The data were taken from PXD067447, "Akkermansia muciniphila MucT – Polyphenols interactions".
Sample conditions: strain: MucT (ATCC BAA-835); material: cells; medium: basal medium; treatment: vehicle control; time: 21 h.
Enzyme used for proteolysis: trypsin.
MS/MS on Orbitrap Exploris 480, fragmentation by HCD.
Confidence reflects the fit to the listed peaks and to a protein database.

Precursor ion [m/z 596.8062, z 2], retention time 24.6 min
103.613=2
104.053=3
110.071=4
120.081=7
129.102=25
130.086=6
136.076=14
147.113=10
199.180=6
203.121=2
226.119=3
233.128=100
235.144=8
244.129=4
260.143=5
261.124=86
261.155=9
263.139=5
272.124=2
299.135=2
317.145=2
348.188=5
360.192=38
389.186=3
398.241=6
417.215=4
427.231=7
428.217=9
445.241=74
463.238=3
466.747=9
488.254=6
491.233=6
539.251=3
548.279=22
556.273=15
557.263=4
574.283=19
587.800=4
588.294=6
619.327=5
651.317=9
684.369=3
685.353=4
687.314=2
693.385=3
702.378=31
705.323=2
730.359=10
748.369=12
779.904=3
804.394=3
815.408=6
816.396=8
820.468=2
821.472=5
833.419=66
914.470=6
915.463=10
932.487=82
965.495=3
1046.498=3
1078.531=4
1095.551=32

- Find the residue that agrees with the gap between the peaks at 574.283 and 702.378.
  The difference is 128.095, which corresponds to lysine (K), residue mass 128.095.

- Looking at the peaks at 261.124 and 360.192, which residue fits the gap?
  Here the gap is 99.068, a match for valine (V) with its residue mass of 99.068.

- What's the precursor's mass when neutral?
  It comes to 1191.598 Da, via (m/z − 1.00728) × 2.

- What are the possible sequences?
  PYVMKEPSNK, 99%

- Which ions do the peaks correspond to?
  104.053 M immonium, 129.102 y1-H2O, 130.086 y1-NH3, 136.076 Y immonium, 147.113 y1, 233.128 a2, 235.144 int YV-CO, 244.129 y2-NH3, 260.143 int MK, 261.124 b2, 261.155 y2, 263.139 int YV, 299.135 int PSN, 348.188 y3, 360.192 b3, 389.186 int MKE, 417.215 y7++, 427.231 y4-H2O, 428.217 y4-NH3, 445.241 y4, 463.238 a4, 466.747 y8++, 488.254 int VMKE, 491.233 b4, 548.279 y9++, 556.273 y5-H2O, 574.283 y5, 587.800 precursor-H2O++, 588.294 precursor-NH3++, 619.327 b5, 684.369 y6-H2O, 685.353 y6-NH3, 702.378 y6, 730.359 b6-H2O, 748.369 b6, 815.408 y7-H2O, 816.396 y7-NH3, 833.419 y7, 914.470 y8-H2O, 915.463 y8-NH3, 932.487 y8, 1046.498 b9, 1078.531 y9-NH3, 1095.551 y9

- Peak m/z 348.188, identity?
  The ion observed at m/z 348.188 is y3. It represents the last 3 residues (SNK), charge 1+.

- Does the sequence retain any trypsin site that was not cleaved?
  The sequence shows 1: after K5.